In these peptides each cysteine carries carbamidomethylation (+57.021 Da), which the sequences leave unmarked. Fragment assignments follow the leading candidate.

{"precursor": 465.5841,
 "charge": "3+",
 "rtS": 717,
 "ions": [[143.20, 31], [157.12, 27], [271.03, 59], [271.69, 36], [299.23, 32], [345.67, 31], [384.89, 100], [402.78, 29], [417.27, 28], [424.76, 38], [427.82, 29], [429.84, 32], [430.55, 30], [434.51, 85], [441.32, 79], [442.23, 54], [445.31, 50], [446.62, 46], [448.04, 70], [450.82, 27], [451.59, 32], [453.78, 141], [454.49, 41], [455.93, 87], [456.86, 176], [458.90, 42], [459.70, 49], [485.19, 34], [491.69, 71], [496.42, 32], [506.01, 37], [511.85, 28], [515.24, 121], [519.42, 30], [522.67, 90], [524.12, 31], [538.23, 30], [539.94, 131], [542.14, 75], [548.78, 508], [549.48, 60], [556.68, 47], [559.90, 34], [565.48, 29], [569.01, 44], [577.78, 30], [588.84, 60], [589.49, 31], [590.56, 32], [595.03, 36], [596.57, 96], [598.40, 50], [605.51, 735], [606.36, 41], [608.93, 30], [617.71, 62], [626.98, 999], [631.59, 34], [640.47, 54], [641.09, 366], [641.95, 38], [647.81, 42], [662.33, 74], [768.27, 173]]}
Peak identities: y8 = 768.27, y8²⁺ = 384.89, y11²⁺ +NTI = 548.78, y13²⁺ +GV = 626.98, b2 +AA = 143.20, b4 +GV = 299.23, y11-H2O²⁺ = 539.94
Top hit: AAGVNTIPHSTGAAK, probability 0.99
Formula: C59H99N19O20
Monoisotopic mass: 1393.7314 Da
Mass error: -0.6 ppm
Bond coverage: 3 of 14
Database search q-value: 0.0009
From protein: Glyceraldehyde-3-phosphate dehydrogenase (gapB, F9UM10)
Protein positions: 206-220
Observed mass: 1393.730 Da
Residues whose order the peaks leave open: G3-V4, N5-I7, P8-K15

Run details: The analysed material came from Lactiplantibacillus plantarum WCFS1. Conditions of this sample: strain: WCFS1; material: culture supernatant proteins; medium: chemically defined medium; extract: TCA precipitation, SDS-PAGE gel slices; genotype: lgt deletion mutant; fraction: gel slice 5. The protein sample was treated with trypsin for digestion. The instrument in this experiment was LTQ Orbitrap; ions were fragmented by CID. Fragment m/z values are accurate only to about 0.5.